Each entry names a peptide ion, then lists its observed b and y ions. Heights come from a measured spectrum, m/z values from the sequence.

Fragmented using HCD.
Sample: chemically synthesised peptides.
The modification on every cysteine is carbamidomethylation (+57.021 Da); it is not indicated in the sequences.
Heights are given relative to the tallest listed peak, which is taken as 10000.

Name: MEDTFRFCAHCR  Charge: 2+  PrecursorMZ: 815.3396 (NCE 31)
mz: 175.119, I: 2335, annotation: y(1) / mz: 261.090, I: 569, annotation: b(2) / mz: 335.150, I: 565, annotation: y(2)
mz: 376.117, I: 396, annotation: b(3) / mz: 472.209, I: 452, annotation: y(3) / mz: 477.165, I: 441, annotation: b(4)
mz: 503.727, I: 289, annotation: y(7)++ / mz: 543.246, I: 565, annotation: y(4) / mz: 577.261, I: 530, annotation: y(8)++
mz: 627.785, I: 10000, annotation: y(9)++ / mz: 648.268, I: 488, annotation: b(10)++ / mz: 685.298, I: 4302, annotation: y(10)++
mz: 703.276, I: 788, annotation: y(5) / mz: 728.284, I: 436, annotation: b(11)++ / mz: 749.819, I: 295, annotation: y(11)++
mz: 780.334, I: 469, annotation: b(6) / mz: 850.345, I: 1757, annotation: y(6) / mz: 927.403, I: 212, annotation: b(7)
mz: 1087.434, I: 228, annotation: b(8) / mz: 1158.471, I: 769, annotation: b(9) / mz: 1295.530, I: 834, annotation: b(10)
mz: 1455.560, I: 565, annotation: b(11)

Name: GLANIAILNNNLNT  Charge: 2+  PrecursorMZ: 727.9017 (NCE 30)
mz: 120.066, I: 2242, annotation: y(1) / mz: 171.113, I: 6909, annotation: b(2) / mz: 234.108, I: 10000, annotation: y(2)
mz: 242.150, I: 4626, annotation: b(3) / mz: 347.193, I: 740, annotation: y(3) / mz: 356.193, I: 9199, annotation: b(4)
mz: 461.235, I: 673, annotation: y(4) / mz: 469.277, I: 9761, annotation: b(5) / mz: 540.314, I: 8311, annotation: b(6)
mz: 575.278, I: 699, annotation: y(5) / mz: 653.398, I: 6616, annotation: b(7) / mz: 689.321, I: 1517, annotation: y(6)
mz: 766.482, I: 2061, annotation: b(8) / mz: 802.405, I: 3040, annotation: y(7) / mz: 915.489, I: 892, annotation: y(8)
mz: 986.527, I: 681, annotation: y(9) / mz: 994.568, I: 984, annotation: b(10) / mz: 1108.611, I: 1481, annotation: b(11)
mz: 1221.695, I: 1011, annotation: b(12)

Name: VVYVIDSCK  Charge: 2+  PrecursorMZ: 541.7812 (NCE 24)
mz: 147.113, I: 62, annotation: y(1) / mz: 199.144, I: 3997, annotation: b(2) / mz: 307.143, I: 92, annotation: y(2)
mz: 311.647, I: 18, annotation: y(5)++ / mz: 361.181, I: 18, annotation: y(6)++ / mz: 362.207, I: 1516, annotation: b(3)
mz: 394.175, I: 412, annotation: y(3) / mz: 442.713, I: 1599, annotation: y(7)++ / mz: 461.276, I: 599, annotation: b(4)
mz: 492.247, I: 154, annotation: y(8)++ / mz: 509.202, I: 1041, annotation: y(4) / mz: 574.360, I: 125, annotation: b(5)
mz: 622.286, I: 3533, annotation: y(5) / mz: 689.387, I: 33, annotation: b(6) / mz: 721.355, I: 2295, annotation: y(6)
mz: 884.418, I: 10000, annotation: y(7) / mz: 983.487, I: 539, annotation: y(8)

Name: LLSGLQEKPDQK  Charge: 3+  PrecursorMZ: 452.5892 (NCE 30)
mz: 147.113, I: 1433, annotation: y(1) / mz: 227.175, I: 2251, annotation: b(2) / mz: 275.171, I: 4150, annotation: y(2)
mz: 314.207, I: 161, annotation: b(3) / mz: 371.229, I: 137, annotation: b(4) / mz: 390.198, I: 357, annotation: y(3)
mz: 436.727, I: 756, annotation: y(7)++ / mz: 487.251, I: 4634, annotation: y(4) / mz: 493.269, I: 1120, annotation: y(8)++
mz: 521.780, I: 1851, annotation: y(9)++ / mz: 565.296, I: 10000, annotation: y(10)++ / mz: 615.346, I: 1757, annotation: y(5)
mz: 621.838, I: 2659, annotation: y(11)++ / mz: 744.389, I: 2075, annotation: y(6) / mz: 872.447, I: 1777, annotation: y(7)
mz: 985.531, I: 265, annotation: y(8) / mz: 1042.553, I: 345, annotation: y(9) / mz: 1129.585, I: 167, annotation: y(10)

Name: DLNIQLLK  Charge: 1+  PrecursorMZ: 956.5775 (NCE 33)
mz: 147.113, I: 830, annotation: y(1) / mz: 229.118, I: 2185, annotation: b(2) / mz: 260.197, I: 977, annotation: y(2)
mz: 343.161, I: 10000, annotation: b(3) / mz: 373.281, I: 2081, annotation: y(3) / mz: 456.245, I: 5312, annotation: b(4)
mz: 501.340, I: 2161, annotation: y(4) / mz: 584.304, I: 2734, annotation: b(5) / mz: 614.424, I: 912, annotation: y(5)
mz: 697.388, I: 2328, annotation: b(6) / mz: 728.466, I: 581, annotation: y(6) / mz: 810.472, I: 318, annotation: b(7)
mz: 841.551, I: 357, annotation: y(7)

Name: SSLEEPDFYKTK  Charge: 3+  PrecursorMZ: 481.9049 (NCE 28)
mz: 147.113, I: 696, annotation: y(1) / mz: 175.071, I: 4819, annotation: b(2) / mz: 248.160, I: 1283, annotation: y(2)
mz: 288.155, I: 383, annotation: b(3) / mz: 343.697, I: 1097, annotation: y(5)++ / mz: 376.255, I: 1249, annotation: y(3)
mz: 401.211, I: 134, annotation: y(6)++ / mz: 417.198, I: 378, annotation: b(4) / mz: 449.737, I: 10000, annotation: y(7)++
mz: 514.258, I: 1388, annotation: y(8)++ / mz: 539.319, I: 2196, annotation: y(4) / mz: 546.241, I: 423, annotation: b(5)
mz: 578.780, I: 4507, annotation: y(9)++ / mz: 635.322, I: 6460, annotation: y(10)++ / mz: 678.838, I: 1779, annotation: y(11)++
mz: 686.387, I: 2416, annotation: y(5) / mz: 758.320, I: 76, annotation: b(7) / mz: 801.414, I: 1392, annotation: y(6)
mz: 898.467, I: 9980, annotation: y(7) / mz: 1027.510, I: 2139, annotation: y(8) / mz: 1156.552, I: 892, annotation: y(9)

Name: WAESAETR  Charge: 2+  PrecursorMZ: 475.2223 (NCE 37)
mz: 175.119, I: 3369, annotation: y(1) / mz: 258.124, I: 1487, annotation: b(2) / mz: 276.167, I: 6816, annotation: y(2)
mz: 405.209, I: 1401, annotation: y(3) / mz: 476.246, I: 1840, annotation: y(4) / mz: 563.278, I: 6626, annotation: y(5)
mz: 692.321, I: 7344, annotation: y(6) / mz: 763.358, I: 10000, annotation: y(7)

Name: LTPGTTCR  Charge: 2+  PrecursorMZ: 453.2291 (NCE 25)
mz: 175.119, I: 79, annotation: y(1) / mz: 215.139, I: 883, annotation: b(2) / mz: 346.163, I: 10000, annotation: y(6)++
mz: 396.687, I: 261, annotation: y(7)++ / mz: 436.197, I: 81, annotation: y(3) / mz: 537.245, I: 246, annotation: y(4)
mz: 594.266, I: 623, annotation: y(5) / mz: 691.319, I: 2351, annotation: y(6)

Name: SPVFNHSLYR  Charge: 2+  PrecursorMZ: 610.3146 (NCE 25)
mz: 175.119, I: 1807, annotation: y(1) / mz: 185.092, I: 4053, annotation: b(2) / mz: 284.160, I: 5024, annotation: b(3)
mz: 338.182, I: 1343, annotation: y(2) / mz: 395.204, I: 648, annotation: y(6)++ / mz: 431.229, I: 1915, annotation: b(4)
mz: 451.266, I: 788, annotation: y(3) / mz: 468.738, I: 4219, annotation: y(7)++ / mz: 518.272, I: 6050, annotation: y(8)++
mz: 523.259, I: 208, annotation: b(9)++ / mz: 538.298, I: 3333, annotation: y(4) / mz: 545.272, I: 1240, annotation: b(5)
mz: 566.799, I: 8721, annotation: y(9)++ / mz: 675.357, I: 4504, annotation: y(5) / mz: 682.331, I: 1125, annotation: b(6)
mz: 769.363, I: 412, annotation: b(7) / mz: 789.400, I: 7002, annotation: y(6) / mz: 882.447, I: 425, annotation: b(8)
mz: 936.469, I: 10000, annotation: y(7) / mz: 1035.537, I: 3655, annotation: y(8) / mz: 1045.510, I: 774, annotation: b(9)
mz: 1132.590, I: 106, annotation: y(9)

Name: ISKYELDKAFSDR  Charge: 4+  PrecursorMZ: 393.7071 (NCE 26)
mz: 175.119, I: 584, annotation: y(1) / mz: 201.123, I: 107, annotation: b(2) / mz: 262.627, I: 125, annotation: y(4)++
mz: 290.146, I: 106, annotation: y(2) / mz: 298.145, I: 130, annotation: y(5)++ / mz: 311.166, I: 18, annotation: b(5)++
mz: 362.193, I: 706, annotation: y(6)++ / mz: 377.178, I: 1203, annotation: y(3) / mz: 415.203, I: 48, annotation: y(10)+++
mz: 419.706, I: 472, annotation: y(7)++ / mz: 457.902, I: 1038, annotation: y(11)+++ / mz: 476.248, I: 1246, annotation: y(8)++
mz: 486.912, I: 10000, annotation: y(12)+++ / mz: 489.269, I: 22, annotation: b(8)++ / mz: 524.246, I: 2172, annotation: y(4)
mz: 540.770, I: 1255, annotation: y(9)++ / mz: 595.283, I: 1941, annotation: y(5) / mz: 621.324, I: 214, annotation: b(5)
mz: 622.301, I: 7046, annotation: y(10)++ / mz: 686.349, I: 126, annotation: y(11)++ / mz: 723.378, I: 290, annotation: y(6)
mz: 838.405, I: 322, annotation: y(7) / mz: 951.489, I: 268, annotation: y(8) / mz: 1080.532, I: 27, annotation: y(9)

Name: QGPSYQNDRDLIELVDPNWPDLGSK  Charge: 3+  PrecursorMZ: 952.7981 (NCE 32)
mz: 147.113, I: 769, annotation: y(1) / mz: 186.087, I: 839, annotation: b(2) / mz: 234.145, I: 640, annotation: y(2)
mz: 283.140, I: 481, annotation: b(3) / mz: 291.166, I: 1697, annotation: y(3) / mz: 404.250, I: 3210, annotation: y(4)
mz: 507.256, I: 2028, annotation: y(9)++ / mz: 616.330, I: 9639, annotation: y(6) / mz: 637.792, I: 994, annotation: b(11)++
mz: 694.334, I: 522, annotation: b(12)++ / mz: 758.855, I: 1948, annotation: b(13)++ / mz: 802.409, I: 2549, annotation: y(7)
mz: 815.397, I: 478, annotation: b(14)++ / mz: 916.452, I: 1072, annotation: y(8) / mz: 1013.505, I: 10000, annotation: y(9)
mz: 1098.550, I: 656, annotation: y(19)++ / mz: 1128.532, I: 2878, annotation: y(10) / mz: 1227.600, I: 1270, annotation: y(11)
mz: 1340.684, I: 655, annotation: y(12) / mz: 1387.660, I: 668, annotation: b(12)